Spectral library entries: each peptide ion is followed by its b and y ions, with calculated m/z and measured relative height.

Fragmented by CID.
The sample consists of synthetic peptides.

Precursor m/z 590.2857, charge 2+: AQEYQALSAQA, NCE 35
200.103 0.08 "b2" | 218.114 0.10 "y2" | 289.151 0.07 "y3" | 329.146 0.03 "b3" |
376.183 0.50 "y4" | 489.267 0.24 "y5" | 492.209 0.08 "b4" | 560.304 0.31 "y6" |
620.267 0.23 "b5" | 688.362 0.10 "y7" | 691.305 0.24 "b6" | 804.389 1.00 "b7" |
851.426 0.05 "y8" | 891.421 0.17 "b8" | 962.458 0.07 "b9" | 980.468 0.01 "y9"

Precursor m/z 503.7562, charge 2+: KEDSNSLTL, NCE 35
233.150 0.57 "y2" | 346.234 0.04 "y3" | 373.172 0.05 "b3" | 387.685 0.05 "b7 2+" |
433.266 0.06 "y4" | 438.209 1.00 "b8 2+" | 460.204 0.03 "b4" | 547.309 0.01 "y5" |
574.247 0.08 "b5" | 634.341 0.02 "y6" | 661.279 0.09 "b6" | 749.368 0.02 "y7" |
774.363 1.00 "b7" | 875.411 0.76 "b8"

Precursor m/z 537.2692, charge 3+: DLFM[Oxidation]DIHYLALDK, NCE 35
229.118 0.12 "b2" | 376.187 0.02 "b3" | 430.237 0.03 "y7 2+" | 446.261 0.03 "y4" |
486.779 0.09 "y8 2+" | 526.231 0.03 "b8 2+" | 544.293 0.03 "y9 2+" | 618.292 0.17 "b10 2+" |
638.249 0.02 "b5" | 691.345 1.00 "y11 2+"

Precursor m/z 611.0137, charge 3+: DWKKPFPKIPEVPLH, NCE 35
215.608 0.03 "b3 2+" | 269.161 0.06 "y2" | 279.655 0.04 "b4 2+" | 297.666 0.07 "y5 2+" |
302.114 0.09 "b2" | 328.182 0.04 "b5 2+" | 346.192 0.36 "y6 2+" | 366.214 0.33 "y3" |
402.734 0.09 "y7 2+" | 430.208 0.07 "b3" | 450.242 0.06 "b7 2+" | 465.282 0.18 "y4" |
466.782 0.13 "y8 2+" | 514.290 0.33 "b8 2+" | 515.308 0.19 "y9 2+" | 558.303 0.52 "b4" |
570.832 0.82 "b9 2+" | 588.842 0.81 "y10 2+" | 594.325 0.48 "y5" | 619.358 0.04 "b10 2+" |
637.369 0.18 "y11 2+" | 655.356 0.10 "b5" | 683.880 0.12 "b11 2+" | 691.377 1.00 "y6" |
701.416 0.30 "y12 2+" | 733.414 0.31 "b12 2+" | 765.464 0.33 "y13 2+" | 781.940 0.09 "b13 2+" |
802.425 0.15 "b6" | 804.461 0.19 "y7" | 838.482 0.85 "b14 2+" | 858.503 0.03 "y14 2+" |
932.556 0.01 "y8" | 1027.572 0.04 "b8" | 1029.609 0.03 "y9" | 1140.656 0.09 "b9"

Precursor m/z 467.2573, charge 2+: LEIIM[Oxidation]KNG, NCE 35
190.082 0.04 "y2" | 233.110 0.02 "y4 2+" | 243.134 1.00 "b2" | 318.177 0.10 "y3" |
346.194 0.20 "y6 2+" | 356.218 0.35 "b3" | 410.715 0.15 "y7 2+" | 429.741 0.62 "b7 2+" |
578.297 0.38 "y5" | 616.337 0.16 "b5" | 691.381 0.93 "y6" | 744.432 0.11 "b6" |
820.423 0.06 "y7"

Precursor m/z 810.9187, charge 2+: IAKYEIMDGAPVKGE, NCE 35
313.223 0.06 "b3" | 333.177 0.23 "y3" | 432.245 0.04 "y4" | 452.216 0.02 "y9 2+" |
476.287 0.17 "b4" | 511.255 0.03 "b9 2+" | 529.298 0.82 "y5" | 573.279 0.02 "y11 2+" |
595.300 0.03 "b11 2+" | 600.335 0.11 "y6" | 605.329 0.21 "b5" | 644.834 0.03 "b12 2+" |
657.357 0.63 "y7" | 708.881 0.14 "b13 2+" | 718.413 0.81 "b6" | 737.392 0.28 "b14 2+" |
754.377 0.42 "y14 2+" | 772.384 0.26 "y8" | 849.454 0.20 "b7" | 903.424 0.49 "y9" |
964.481 0.65 "b8" | 1016.508 0.33 "y10" | 1021.502 0.08 "b9" | 1092.539 1.00 "b10" |
1145.551 0.37 "y11" | 1189.592 0.03 "b11" | 1288.661 0.53 "b12" | 1308.614 0.46 "y12" |
1416.755 0.01 "b13" | 1436.709 0.04 "y13"

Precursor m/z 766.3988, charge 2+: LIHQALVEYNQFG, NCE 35
351.166 0.09 "y3" | 465.209 0.09 "y4" | 563.330 0.12 "b5" | 591.319 0.12 "b10 2+" |
628.273 0.15 "y5" | 655.349 0.67 "b11 2+" | 676.414 0.30 "b6" | 728.883 1.00 "b12 2+" |
757.315 0.09 "y6" | 775.482 0.48 "b7" | 856.384 0.12 "y7" | 904.525 0.45 "b8" |
969.468 0.06 "y8" | 1067.588 0.33 "b9" | 1181.631 0.12 "b10" | 1309.690 0.18 "b11"

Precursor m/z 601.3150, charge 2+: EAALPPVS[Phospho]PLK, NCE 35
201.087 0.01 "b2" | 272.124 0.10 "b3" | 357.250 0.06 "y3" | 360.688 0.01 "y6 2+" |
385.208 0.11 "b4" | 409.215 0.11 "y7 2+" | 465.757 0.01 "y8 2+" | 501.275 0.01 "y9 2+" |
524.248 0.03 "y4" | 536.794 0.02 "y10 2+" | 579.314 0.04 "b6" | 720.369 0.04 "y6" |
817.422 1.00 "y7" | 930.506 0.04 "y8" | 1001.543 0.02 "y9"

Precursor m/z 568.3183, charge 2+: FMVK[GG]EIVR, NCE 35
175.119 0.11 "y1" | 274.187 0.22 "y2" | 279.116 0.35 "b2" | 378.185 0.10 "b3" |
379.730 0.05 "y5 2+" | 387.271 0.13 "y3" | 429.264 1.00 "y6 2+" | 481.262 0.01 "b7 2+" |
494.784 0.27 "y7 2+" | 516.314 0.37 "y4" | 620.322 0.16 "b4" | 749.365 0.07 "b5" |
758.452 0.66 "y5" | 857.520 0.80 "y6" | 862.449 0.17 "b6" | 961.518 0.29 "b7" |
988.561 0.03 "y7"

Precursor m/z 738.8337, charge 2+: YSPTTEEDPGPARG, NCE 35
400.230 0.02 "y4" | 514.736 0.01 "y10 2+" | 550.251 0.02 "b5" | 554.305 0.40 "y6" |
613.786 1.00 "y12 2+" | 657.302 0.04 "y13 2+" | 669.331 0.05 "y7" | 679.293 0.03 "b6" |
701.318 0.09 "b13 2+" | 798.374 0.05 "y8" | 808.336 0.02 "b7" | 923.363 0.20 "b8" |
927.417 0.06 "y9" | 1028.464 0.04 "y10" | 1129.512 0.01 "y11" | 1226.565 0.04 "y12"

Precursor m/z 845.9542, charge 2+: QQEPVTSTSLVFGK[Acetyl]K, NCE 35
257.124 0.04 "b2" | 317.218 0.02 "y2" | 374.240 0.18 "y3" | 386.167 0.12 "b3" |
461.274 0.02 "y8 2+" | 521.308 0.56 "y4" | 555.314 0.01 "y10 2+" | 582.288 0.04 "b5" |
604.848 0.01 "y11 2+" | 620.377 0.27 "y5" | 653.374 0.67 "y12 2+" | 683.336 0.04 "b6" |
717.896 0.14 "y13 2+" | 733.461 0.12 "y6" | 770.368 0.05 "b7" | 772.901 0.08 "b14 2+" |
781.925 0.04 "y14 2+" | 820.493 0.28 "y7" | 871.416 0.04 "b8" | 921.540 0.29 "y8" |
958.448 0.01 "b9" | 1008.572 0.64 "y9" | 1071.532 0.03 "b10" | 1109.620 1.00 "y10" |
1170.600 0.10 "b11" | 1208.688 0.06 "y11" | 1305.741 0.75 "y12" | 1317.668 0.04 "b12" |
1374.690 0.01 "b13" | 1434.784 0.18 "y13" | 1544.796 0.04 "b14"

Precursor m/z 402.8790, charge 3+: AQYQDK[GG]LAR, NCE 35
175.119 0.03 "y1" | 200.103 0.19 "b2" | 246.156 0.14 "y2" | 301.193 0.11 "y4 2+" |
359.240 0.39 "y3" | 363.166 0.04 "b3" | 422.735 0.04 "y6 2+" | 424.698 0.04 "b6 2+" |
481.241 0.03 "b7 2+" | 491.225 0.03 "b4" | 504.267 1.00 "y7 2+" | 568.296 0.03 "y8 2+" |
606.252 0.04 "b5" | 716.405 0.02 "y5"